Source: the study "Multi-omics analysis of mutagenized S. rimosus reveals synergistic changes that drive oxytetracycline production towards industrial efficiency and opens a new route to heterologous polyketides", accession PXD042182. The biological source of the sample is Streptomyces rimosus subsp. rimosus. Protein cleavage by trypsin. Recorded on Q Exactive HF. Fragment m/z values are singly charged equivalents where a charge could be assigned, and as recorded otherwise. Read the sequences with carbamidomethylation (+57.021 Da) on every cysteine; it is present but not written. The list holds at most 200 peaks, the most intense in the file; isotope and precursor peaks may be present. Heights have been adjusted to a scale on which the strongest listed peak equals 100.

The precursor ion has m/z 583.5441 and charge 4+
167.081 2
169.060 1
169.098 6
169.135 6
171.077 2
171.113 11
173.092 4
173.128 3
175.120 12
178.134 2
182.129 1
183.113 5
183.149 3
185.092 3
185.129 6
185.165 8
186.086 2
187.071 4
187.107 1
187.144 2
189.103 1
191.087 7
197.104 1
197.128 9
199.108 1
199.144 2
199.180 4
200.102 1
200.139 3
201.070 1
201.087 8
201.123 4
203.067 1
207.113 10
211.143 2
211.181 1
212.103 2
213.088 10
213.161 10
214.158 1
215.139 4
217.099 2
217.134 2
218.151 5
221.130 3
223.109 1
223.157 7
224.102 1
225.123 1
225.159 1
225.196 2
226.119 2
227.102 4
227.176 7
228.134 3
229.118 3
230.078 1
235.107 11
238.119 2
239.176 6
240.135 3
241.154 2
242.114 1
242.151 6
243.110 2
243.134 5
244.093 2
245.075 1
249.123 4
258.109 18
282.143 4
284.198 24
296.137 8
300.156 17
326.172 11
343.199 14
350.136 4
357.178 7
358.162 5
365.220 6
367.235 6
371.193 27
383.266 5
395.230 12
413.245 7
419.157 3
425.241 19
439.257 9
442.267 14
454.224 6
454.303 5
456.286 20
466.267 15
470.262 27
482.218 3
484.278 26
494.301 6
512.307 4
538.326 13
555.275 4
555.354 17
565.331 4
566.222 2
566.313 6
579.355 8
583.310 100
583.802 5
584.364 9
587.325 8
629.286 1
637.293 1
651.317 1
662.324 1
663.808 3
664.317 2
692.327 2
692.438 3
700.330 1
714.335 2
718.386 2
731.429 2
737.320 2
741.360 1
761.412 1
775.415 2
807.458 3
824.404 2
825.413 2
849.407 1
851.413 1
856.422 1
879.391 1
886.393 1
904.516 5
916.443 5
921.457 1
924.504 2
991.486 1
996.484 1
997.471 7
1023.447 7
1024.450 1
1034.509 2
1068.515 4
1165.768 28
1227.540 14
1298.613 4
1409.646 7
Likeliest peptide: TGHWFAADHFGVTPDLLTFAK
Chance of being right: 99%
Modified residues: none
Error: -0.5 ppm
From protein: 5-aminovalerate aminotransferase DavT (davT2, A0ABY3Z3T2)
Location: 261-281
Residues the ladder does not order: T1-H3, A7-D8, F10-G11, A20-K21
What each peak is: 218.151 = y2, 365.220 = y3, 183.113 = y3(2+), 466.267 = y4, 579.355 = y5, 692.438 = y6, 807.458 = y7, 904.516 = y8, 296.137 = b3, 482.218 = b4, 629.286 = b5, 700.330 = b6, 886.393 = b8, 1023.447 = b9, 1227.540 = b11, 663.808 = b12(2+), 714.335 = b13(2+), 200.139 = y2-H2O, 201.123 = y2-NH3, 225.123 = y4-NH3(2+), 395.230 = y7-H2O(2+), 1409.646 = b13-H2O, 454.224 = a4, 1024.450 = b9 13C